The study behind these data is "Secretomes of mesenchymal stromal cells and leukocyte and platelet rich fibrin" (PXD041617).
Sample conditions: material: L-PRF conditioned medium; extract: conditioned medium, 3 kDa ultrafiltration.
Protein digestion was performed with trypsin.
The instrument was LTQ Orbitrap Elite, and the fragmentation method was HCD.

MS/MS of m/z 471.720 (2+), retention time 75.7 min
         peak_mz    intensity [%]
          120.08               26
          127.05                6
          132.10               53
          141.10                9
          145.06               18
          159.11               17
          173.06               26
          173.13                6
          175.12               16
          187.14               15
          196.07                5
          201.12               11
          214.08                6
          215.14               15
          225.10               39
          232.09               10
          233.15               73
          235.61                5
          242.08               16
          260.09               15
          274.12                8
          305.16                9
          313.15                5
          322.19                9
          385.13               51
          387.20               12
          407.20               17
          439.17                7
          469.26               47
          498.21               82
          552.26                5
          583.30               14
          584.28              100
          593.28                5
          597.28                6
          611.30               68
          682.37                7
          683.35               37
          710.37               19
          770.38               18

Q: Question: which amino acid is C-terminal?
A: Arginine, symbol R.

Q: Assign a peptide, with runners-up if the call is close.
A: DGSVDFFR [99%]

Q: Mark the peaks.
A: 120.08 (Imm-F), 145.06 (a2), 173.06 (b2), 175.12 (y1), 232.09 (a3), 242.08 (b3-H2O), 260.09 (b3), 305.16 (y2-NH3), 322.19 (y2), 469.26 (y3), 584.28 (y4), 683.35 (y5), 770.38 (y6)

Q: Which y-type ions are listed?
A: y1, y2, y3, y4, y5 and y6.

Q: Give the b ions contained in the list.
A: b2 and b3.